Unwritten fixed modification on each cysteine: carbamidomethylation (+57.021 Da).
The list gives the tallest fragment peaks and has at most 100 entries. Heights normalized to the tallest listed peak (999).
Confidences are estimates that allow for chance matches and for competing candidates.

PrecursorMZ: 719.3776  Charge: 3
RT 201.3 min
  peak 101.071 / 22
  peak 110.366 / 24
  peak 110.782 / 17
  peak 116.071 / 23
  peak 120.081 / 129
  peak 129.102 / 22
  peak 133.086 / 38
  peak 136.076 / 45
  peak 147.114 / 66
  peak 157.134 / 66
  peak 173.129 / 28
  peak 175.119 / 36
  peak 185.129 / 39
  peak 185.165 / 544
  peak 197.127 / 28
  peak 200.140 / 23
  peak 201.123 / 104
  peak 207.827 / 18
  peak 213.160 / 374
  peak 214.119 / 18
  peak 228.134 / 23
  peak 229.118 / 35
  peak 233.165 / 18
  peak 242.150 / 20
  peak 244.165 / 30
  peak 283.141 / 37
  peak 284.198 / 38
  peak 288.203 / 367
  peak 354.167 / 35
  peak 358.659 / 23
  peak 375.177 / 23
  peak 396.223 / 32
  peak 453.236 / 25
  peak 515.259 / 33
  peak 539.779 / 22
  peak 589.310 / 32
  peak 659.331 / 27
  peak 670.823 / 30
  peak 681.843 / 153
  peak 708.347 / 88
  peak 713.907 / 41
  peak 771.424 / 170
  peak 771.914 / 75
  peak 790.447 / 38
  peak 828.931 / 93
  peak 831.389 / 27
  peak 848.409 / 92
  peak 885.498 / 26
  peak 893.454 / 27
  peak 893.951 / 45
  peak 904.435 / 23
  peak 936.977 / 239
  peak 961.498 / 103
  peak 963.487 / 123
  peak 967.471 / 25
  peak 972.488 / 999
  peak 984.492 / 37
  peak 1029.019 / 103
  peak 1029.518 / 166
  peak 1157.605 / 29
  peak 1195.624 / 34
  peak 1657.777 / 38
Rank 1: VLASEDDRLPVIQMWDLR, probability 99%
Modified residues: none
Formula: C95H154N26O29S
Calculated monoisotopic mass: 2155.1096 Da
Error: +0.6 ppm
Bonds covered: 11 of 17
Protein: Protein transport protein Sec31A (SEC31A, O94979)
Protein positions: 230-247
Taxon: Homo sapiens
Peaks accounted for: 101.071 Imm-Q; 157.134 LA-CO internal; 175.119 y1; 185.129 LA internal; 185.165 a2; 197.127 PV internal; 201.123 DL-CO internal; 213.160 b2; 229.118 DL internal; 242.150 IQ internal; 284.198 b3; 288.203 y2; 539.779 b10-H2O²⁺; 589.310 y4; 713.907 y11²⁺; 771.424 y12²⁺; 828.931 y13²⁺; 831.389 y6-NH3; 848.409 y6; 893.454 y14²⁺; 893.951 y14²⁺ M+1; 936.977 y15²⁺; 961.498 y7; 963.487 y16-H2O²⁺; 972.488 y16²⁺; 1195.624 b11

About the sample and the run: Biological source: Homo sapiens. Experimental condition: material: colorectal tissue, microdissected cells (FFPE); clinical group: normal mucosa. The peptide ions were fragmented by HCD.